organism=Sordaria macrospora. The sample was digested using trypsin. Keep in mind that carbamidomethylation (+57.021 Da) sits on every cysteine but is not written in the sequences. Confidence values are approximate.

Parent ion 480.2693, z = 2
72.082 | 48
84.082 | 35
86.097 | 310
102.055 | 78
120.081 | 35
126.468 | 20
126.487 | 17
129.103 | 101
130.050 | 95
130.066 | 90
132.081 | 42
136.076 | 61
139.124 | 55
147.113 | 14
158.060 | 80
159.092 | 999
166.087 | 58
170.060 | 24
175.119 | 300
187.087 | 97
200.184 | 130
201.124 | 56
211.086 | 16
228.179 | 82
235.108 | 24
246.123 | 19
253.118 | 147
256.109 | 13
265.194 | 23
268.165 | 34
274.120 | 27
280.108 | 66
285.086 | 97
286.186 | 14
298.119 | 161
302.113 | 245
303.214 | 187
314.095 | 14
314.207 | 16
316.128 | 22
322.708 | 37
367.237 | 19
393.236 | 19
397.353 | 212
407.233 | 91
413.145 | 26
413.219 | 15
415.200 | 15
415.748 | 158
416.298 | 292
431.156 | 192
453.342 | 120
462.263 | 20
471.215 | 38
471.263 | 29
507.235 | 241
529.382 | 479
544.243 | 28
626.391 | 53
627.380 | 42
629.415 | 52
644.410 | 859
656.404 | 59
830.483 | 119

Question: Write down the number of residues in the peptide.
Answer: 7 residues.

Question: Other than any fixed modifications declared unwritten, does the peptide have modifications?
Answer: Yes, it is modified: acetylation on the N-terminus.

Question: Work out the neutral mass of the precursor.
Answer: In daltons, 958.524, from (m/z − 1.00728) × 2.

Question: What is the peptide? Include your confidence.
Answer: (ac)-SWDLLKR, probability 0.99

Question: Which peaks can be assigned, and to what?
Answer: 84.082 is imm(K-17); 86.097 is imm(L/I); 102.055 is a1; 130.050 is b1; 159.092 is imm(W); 175.119 is y1; 265.194 is y4^2; 274.120 is internal WD-28; 286.186 is y2-17; 298.119 is b2-18; 302.113 is internal WD; 303.214 is y2; 316.128 is b2; 322.708 is y5^2; 407.233 is y6-17^2; 413.145 is b3-18; 415.200 is internal WDL; 415.748 is y6^2; 416.298 is y3; 431.156 is b3; 471.263 is precursor-18^2; 529.382 is y4; 544.243 is b4; 627.380 is y5-17; 644.410 is y5; 830.483 is y6